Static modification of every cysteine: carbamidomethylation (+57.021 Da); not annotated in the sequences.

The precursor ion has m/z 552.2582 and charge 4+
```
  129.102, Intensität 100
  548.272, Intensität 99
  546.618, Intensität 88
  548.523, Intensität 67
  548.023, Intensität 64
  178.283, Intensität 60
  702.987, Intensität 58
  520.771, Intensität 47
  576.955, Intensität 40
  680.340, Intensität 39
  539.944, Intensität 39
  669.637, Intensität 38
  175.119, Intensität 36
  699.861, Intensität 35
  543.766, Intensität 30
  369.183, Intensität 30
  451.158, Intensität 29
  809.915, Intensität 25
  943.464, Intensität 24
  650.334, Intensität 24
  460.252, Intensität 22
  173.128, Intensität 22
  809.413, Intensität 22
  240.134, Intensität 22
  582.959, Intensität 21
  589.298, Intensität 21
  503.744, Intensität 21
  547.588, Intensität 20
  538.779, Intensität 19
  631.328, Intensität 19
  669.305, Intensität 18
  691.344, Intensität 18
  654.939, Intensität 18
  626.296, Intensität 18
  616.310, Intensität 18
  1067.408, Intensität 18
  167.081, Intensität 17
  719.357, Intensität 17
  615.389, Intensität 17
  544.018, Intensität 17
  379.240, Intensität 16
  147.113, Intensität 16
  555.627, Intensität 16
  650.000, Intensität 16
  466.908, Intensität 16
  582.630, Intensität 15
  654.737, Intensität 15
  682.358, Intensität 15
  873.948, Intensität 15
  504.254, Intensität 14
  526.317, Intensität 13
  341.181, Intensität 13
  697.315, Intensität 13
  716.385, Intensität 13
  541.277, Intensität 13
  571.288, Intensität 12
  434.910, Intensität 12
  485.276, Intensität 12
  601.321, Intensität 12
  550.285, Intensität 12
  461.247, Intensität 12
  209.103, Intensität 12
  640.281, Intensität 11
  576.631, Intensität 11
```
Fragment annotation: y1+ +R at 175.119, y4+ +GLD at 460.252, y5+ +E at 589.298, y9++ at 520.771, y15+++ at 626.296, y17+++ +TE at 702.987, y5-H2O+ at 571.288, a2+ at 173.128
Sequence: VTEMRDHCHPPEKEGLDR - highly likely
Calculated monoisotopic mass: 2205.0055 Da
Error: -0.8 ppm
Protein match: FLYWCH-type zinc finger-containing protein 1 (Flywch1, Q8CI03)
Location: 142-159
Organism: Mus musculus
Precursor neutral mass: 2205.004 Da
Residues the ladder does not order: T2-E3, M4-H9, P10-K13, G15-D17

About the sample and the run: The sample material stems from Mus musculus. Recorded for this sample: material: chromatoid body from testis; genotype: control (Smg6 floxed, Ngn3-Cre negative); extract: DDX4 immunoprecipitation (chromatoid body isolation). The enzyme used for digestion was trypsin. Note that the data were acquired on LTQ Orbitrap Elite with HCD fragmentation.